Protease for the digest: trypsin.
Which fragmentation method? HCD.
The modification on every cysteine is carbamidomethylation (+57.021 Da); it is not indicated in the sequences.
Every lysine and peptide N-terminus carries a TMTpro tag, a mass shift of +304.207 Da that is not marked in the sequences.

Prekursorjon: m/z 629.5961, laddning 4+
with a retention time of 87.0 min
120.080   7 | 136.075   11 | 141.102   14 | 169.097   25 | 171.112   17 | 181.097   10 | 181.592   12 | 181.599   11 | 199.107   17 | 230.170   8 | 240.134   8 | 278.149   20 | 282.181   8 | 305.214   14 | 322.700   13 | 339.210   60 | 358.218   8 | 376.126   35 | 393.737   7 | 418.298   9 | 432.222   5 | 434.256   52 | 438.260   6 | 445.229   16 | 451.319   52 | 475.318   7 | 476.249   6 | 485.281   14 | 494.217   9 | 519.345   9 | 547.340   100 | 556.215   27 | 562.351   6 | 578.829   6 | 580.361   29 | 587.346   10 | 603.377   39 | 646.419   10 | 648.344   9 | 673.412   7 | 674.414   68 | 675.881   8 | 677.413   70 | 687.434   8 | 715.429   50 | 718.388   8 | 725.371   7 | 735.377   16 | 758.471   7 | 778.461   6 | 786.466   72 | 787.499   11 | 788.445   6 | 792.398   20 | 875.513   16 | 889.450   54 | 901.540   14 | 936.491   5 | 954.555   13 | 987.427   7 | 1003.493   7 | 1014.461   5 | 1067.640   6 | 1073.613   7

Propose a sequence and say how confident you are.
* EIPAAPALPPT[Phospho]PTPTPEK, probability 90%
* EIPAAPALPPTPT[Phospho]PTPEK, probability 5%

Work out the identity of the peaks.
internal PA-CO = 141.10; internal PA = 169.10; internal PT-CO = 171.11; internal PT-H2O = 181.10; internal PT = 199.11; internal PAA = 240.13; internal IPA = 282.18; tag ion = 305.21; y3^2 = 339.21; internal PPT[Phospho] = 376.13; b1 = 434.26; y5^2 = 438.26; y1 = 451.32; a2 = 519.35; b2 = 547.34; y2-H2O = 562.35; y8-H3PO4^2 = 578.83; y2 = 580.36; y10-H3PO4^2 = 675.88; y3 = 677.41; a4 = 687.43; b4 = 715.43; a5 = 758.47; y4 = 778.46; b5 = 786.47; y5 = 875.51; y15^2 = 936.49; b7 = 954.56; b8 = 1067.64; y7 = 1073.61